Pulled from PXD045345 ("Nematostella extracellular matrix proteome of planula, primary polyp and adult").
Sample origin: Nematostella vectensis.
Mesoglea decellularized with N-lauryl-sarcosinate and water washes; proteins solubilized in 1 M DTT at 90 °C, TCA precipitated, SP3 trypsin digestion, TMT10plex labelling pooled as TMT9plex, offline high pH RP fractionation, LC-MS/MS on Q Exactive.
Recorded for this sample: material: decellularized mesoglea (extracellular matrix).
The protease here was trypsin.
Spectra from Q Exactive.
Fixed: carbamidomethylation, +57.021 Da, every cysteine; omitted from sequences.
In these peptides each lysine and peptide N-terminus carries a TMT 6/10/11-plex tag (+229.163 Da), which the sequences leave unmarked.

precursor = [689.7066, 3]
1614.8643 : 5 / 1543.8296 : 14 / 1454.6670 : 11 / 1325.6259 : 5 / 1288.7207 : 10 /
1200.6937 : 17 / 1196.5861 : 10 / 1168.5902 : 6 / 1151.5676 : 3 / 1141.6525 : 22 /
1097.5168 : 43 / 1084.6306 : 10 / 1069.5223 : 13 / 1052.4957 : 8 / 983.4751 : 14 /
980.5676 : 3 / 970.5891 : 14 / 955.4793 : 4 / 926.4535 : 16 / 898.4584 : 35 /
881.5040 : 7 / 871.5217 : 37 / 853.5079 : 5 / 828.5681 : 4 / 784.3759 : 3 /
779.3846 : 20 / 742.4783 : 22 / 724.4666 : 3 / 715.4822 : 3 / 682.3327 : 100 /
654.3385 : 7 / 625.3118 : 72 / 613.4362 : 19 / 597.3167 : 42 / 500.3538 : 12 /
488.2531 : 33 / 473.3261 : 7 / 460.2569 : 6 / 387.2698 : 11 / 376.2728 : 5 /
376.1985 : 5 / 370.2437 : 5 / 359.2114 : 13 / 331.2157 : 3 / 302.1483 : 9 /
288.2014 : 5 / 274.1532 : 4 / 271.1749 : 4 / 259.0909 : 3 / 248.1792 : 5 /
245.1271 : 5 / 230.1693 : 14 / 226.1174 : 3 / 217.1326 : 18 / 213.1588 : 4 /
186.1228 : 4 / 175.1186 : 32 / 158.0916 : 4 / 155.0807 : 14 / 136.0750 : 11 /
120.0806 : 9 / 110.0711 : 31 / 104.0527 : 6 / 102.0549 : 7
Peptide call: EEHGPFGNVEELIVIR
Confidence: near certain
Formula: C90[13C]4H148N23[15N]O28
Bonds covered: 15 of 15
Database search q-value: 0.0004
Protein match: Endonuclease/exonuclease/phosphatase family domain-containing protein 1 (NEMVEDRAFT_v1g220566, A7T0R6)
Residues: 205-220
Organism: Nematostella vectensis
Neutral mass: 2066.098 Da
Order not shown by the fragments: none
Interpreted peaks: 682.3327 = b(4), 625.3118 = b(3), 1097.5168 = b(8), 597.3167 = a(3), 871.5217 = y(7), 898.4584 = a(6), 488.2531 = b(2), 175.1186 = y(1), 110.0711 = immonium H, 1141.6525 = y(10), 742.4783 = y(6), 779.3846 = b(5), 613.4362 = y(5), 217.1326 = internal PF-CO, 926.4535 = b(6), 155.0807 = internal GP, 230.1693 = cleaved tag, 983.4751 = b(7), 970.5891 = y(8), 359.2114 = b(1), 1069.5223 = a(8), 500.3538 = y(4), 387.2698 = y(3), 1454.6670 = b(11), 1084.6306 = y(9), 1288.7207 = y(11), 1196.5861 = b(9), 120.0806 = immonium F, 302.1483 = internal GPF, 102.0549 = immonium E, 654.3385 = a(4), 460.2569 = a(2), 1168.5902 = a(9), 245.1271 = internal PF, 1325.6259 = b(10), 288.2014 = y(2), 853.5079 = y(7)-H2O, 370.2437 = y(3)-NH3, 955.4793 = a(7), 158.0916 = y(1)-NH3, 271.1749 = y(2)-NH3, 213.1588 = internal IV, 259.0909 = internal EE, 724.4666 = y(6)-H2O, 331.2157 = a(1), 784.3759 = b(12)++